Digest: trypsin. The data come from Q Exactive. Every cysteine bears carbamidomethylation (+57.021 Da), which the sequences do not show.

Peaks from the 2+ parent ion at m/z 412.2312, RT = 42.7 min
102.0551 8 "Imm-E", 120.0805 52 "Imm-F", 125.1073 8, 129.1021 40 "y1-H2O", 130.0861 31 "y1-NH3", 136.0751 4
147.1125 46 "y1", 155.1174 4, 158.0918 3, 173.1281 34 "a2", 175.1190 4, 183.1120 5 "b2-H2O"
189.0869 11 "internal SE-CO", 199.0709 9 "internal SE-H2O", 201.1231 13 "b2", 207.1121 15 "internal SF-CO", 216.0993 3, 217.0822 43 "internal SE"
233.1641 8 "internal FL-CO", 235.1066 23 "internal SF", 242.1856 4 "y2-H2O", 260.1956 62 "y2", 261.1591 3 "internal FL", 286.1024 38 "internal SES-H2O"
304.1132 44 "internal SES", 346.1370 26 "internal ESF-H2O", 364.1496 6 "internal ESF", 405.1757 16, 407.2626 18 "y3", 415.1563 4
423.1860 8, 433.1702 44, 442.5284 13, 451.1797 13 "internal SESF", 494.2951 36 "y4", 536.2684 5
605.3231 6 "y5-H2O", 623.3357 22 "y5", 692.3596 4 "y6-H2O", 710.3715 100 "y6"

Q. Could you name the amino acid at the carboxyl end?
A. Lysine [K].

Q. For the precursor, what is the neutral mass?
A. 822.448 Da, obtained as 2 × (m/z − 1.00728).

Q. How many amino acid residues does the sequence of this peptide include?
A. It contains 7 residues.

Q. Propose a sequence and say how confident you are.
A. LSESFLK
Match confidence: 0.95
Alternatives: none

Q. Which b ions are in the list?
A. b2.

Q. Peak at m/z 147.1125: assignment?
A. Peak at m/z 147.1125, assigned y1: the last residue (K), charge 1+.

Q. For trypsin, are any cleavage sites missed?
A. Zero.